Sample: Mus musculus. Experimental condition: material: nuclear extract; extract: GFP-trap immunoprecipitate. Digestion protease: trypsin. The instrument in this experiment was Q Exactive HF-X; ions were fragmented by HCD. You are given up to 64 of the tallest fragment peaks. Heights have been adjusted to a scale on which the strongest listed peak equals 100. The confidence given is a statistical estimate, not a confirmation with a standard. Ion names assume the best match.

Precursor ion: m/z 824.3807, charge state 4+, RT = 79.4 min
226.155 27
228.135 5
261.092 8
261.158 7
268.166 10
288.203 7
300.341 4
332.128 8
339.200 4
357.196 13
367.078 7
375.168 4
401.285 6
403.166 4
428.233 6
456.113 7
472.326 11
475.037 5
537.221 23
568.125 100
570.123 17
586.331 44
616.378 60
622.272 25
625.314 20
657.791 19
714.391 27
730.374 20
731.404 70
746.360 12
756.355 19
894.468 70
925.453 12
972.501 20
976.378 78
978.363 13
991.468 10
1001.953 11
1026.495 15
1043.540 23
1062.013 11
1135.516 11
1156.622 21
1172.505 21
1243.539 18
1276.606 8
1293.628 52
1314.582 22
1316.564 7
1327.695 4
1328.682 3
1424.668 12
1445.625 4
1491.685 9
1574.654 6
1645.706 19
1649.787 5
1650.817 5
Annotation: nothing assigned
Sequence: unidentified
Observed mass: 3293.494 Da